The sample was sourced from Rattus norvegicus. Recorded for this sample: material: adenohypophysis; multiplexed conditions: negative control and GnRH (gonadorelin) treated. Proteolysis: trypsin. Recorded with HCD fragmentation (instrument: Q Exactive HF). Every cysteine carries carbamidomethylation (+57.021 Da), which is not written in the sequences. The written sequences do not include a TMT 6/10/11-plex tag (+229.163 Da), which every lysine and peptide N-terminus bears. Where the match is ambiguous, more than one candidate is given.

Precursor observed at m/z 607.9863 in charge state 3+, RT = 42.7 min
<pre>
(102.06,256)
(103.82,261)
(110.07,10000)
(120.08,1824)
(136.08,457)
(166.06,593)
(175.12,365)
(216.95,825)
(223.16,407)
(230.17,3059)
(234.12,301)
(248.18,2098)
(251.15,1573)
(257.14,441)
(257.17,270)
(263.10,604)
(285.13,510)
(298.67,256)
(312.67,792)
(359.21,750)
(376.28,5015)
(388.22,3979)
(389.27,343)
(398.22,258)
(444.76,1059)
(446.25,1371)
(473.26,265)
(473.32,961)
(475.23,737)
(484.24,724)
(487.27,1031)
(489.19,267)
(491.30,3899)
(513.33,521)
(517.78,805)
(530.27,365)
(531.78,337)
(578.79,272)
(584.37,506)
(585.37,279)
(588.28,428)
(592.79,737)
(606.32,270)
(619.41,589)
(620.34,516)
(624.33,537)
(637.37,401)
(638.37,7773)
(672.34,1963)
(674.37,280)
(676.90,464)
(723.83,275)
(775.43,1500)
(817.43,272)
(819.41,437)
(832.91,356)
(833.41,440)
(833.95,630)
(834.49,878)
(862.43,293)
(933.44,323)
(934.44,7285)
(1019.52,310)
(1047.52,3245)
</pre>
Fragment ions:
| m/z | ion |
|---|---|
| 376.28 | y1 +K |
| 491.30 | y2 +D |
| 638.37 | y3 +F |
| 775.43 | y4 +H |
| 388.22 | y4++ |
| 444.76 | y5++ +L |
| 359.21 | b1 +E |
| 446.25 | b2 +S |
| 672.34 | b4 +PE |
| 819.41 | b5 +F |
| 934.44 | b6 +D |
| 1047.52 | b7 +L |
| 592.79 | b8++ +H |
| 723.83 | b10++ +FD |
| 1019.52 | a7 |
| 223.16 | internal-LH-CO |
| 251.15 | internal-LH |
| 257.14 | internal-HF-CO |
| 263.10 | internal-FD |
| 285.13 | internal-HF |
| 398.22 | internal-LHF |
| 102.06 | immonium E |
| 110.07 | immonium H |
| 120.08 | immonium F |
| 230.17 | cleaved tag |
Top candidate: ESPEFDLHFDK
Match confidence: confident, 99%
Modifications: only the fixed ones; Elemental formula: C78[13C]8H126N16[15N]2O25; Monoisotopic mass: 1820.9351 Da; Backbone bonds with an ion: 9 of 10; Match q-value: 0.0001; Species: Rattus norvegicus